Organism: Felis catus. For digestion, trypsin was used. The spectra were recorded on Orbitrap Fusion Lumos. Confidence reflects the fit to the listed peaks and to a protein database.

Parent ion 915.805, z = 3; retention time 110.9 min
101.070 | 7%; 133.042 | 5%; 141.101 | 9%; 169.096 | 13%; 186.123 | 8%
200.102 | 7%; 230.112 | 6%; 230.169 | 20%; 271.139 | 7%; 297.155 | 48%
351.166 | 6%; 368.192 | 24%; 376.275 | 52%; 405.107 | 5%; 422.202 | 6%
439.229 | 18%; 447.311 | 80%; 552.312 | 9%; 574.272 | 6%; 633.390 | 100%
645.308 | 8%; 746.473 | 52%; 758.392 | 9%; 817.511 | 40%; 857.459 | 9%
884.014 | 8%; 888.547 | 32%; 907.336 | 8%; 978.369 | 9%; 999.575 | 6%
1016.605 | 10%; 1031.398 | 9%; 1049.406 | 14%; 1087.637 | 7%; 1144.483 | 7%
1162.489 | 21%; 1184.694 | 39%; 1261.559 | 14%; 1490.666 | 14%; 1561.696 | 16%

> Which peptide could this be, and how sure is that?
EDC(+57.02)PGPNHAALVTGAAPAQAALWAK(+229.16) 99%

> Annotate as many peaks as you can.
* 633.390 = y3
* 447.311 = y2
* 746.473 = y4
* 376.275 = y1
* 297.155 = internal PAQ
* 817.511 = y5
* 1184.694 = y9
* 888.547 = y6
* 368.192 = internal APAQ
* 1162.489 = b11
* 230.169 = cleaved tag
* 439.229 = internal PAQAA
* 1561.696 = b16
* 1049.406 = b10
* 1261.559 = b12
* 1490.666 = b15
* 169.096 = internal AP
* 1016.605 = y7
* 978.369 = b9
* 552.312 = internal PAQAAL
* 1031.398 = b10-H2O
* 141.101 = internal AP-CO
* 907.336 = b8
* 200.102 = internal AQ
* 1144.483 = b11-H2O
* 271.139 = internal AQA
* 1087.637 = y8
* 101.070 = immonium Q
* 230.112 = internal TGA
* 999.575 = y7-NH3
* 574.272 = internal PGPNHA
* 133.042 = immonium C(cam)
* 405.107 = b3

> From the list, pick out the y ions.
y1, y2, y3, y4, y5, y6, y7, y8 and y9.

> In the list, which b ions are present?
b3, b8, b9, b10, b11, b12, b15 and b16.

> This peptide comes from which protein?
Nicotinate-nucleotide pyrophosphorylase [carboxylating] (QPRT, A0ABI8AAB2), residues 30 to 54.